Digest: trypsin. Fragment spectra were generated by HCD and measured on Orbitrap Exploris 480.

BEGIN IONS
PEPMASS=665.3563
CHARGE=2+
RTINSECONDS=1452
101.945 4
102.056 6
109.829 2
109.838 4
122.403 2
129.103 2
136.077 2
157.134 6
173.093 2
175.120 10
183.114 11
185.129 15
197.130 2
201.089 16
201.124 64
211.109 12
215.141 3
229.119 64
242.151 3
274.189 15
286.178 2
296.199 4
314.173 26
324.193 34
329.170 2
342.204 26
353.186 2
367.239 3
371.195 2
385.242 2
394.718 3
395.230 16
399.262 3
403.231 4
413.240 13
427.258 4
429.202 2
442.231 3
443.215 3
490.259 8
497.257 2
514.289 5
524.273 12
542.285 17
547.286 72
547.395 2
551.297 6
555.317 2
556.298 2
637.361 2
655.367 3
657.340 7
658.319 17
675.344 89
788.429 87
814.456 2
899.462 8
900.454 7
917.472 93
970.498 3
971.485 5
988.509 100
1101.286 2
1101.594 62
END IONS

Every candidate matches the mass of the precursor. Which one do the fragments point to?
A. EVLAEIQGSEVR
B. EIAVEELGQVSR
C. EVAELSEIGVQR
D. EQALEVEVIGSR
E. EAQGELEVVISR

Choice A (EVLAEIQGSEVR).

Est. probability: 0.99
What each peak is:
  988.509 y9
  917.472 y8
  675.344 y6
  788.429 y7
  547.286 y5
  201.124 a2
  229.119 b2
  1101.594 y10
  324.193 b3-H2O
  314.173 LAE internal
  342.204 b3
  658.319 y6-NH3
  542.285 b5
  395.230 b4-H2O
  201.089 AE internal
  274.189 y2
  185.129 LA internal
  413.240 b4
  524.273 b5-H2O
  211.109 b2-H2O
  175.120 y1
  490.259 y4
  899.462 y8-H2O
  657.340 y6-H2O
  551.297 y10 2+
  157.134 LA-CO internal
  102.056 a1
  971.485 y9-NH3
  514.289 a5
  403.231 y3
  427.258 LAEI internal
  442.231 AEIQ internal
  655.367 b6
  970.498 y9-H2O
  394.718 y7 2+
  242.151 IQ internal
  637.361 b6-H2O
  353.186 EIQ-H2O internal
  173.093 AE-CO internal
  329.170 y6-H2O 2+
  371.195 EIQ internal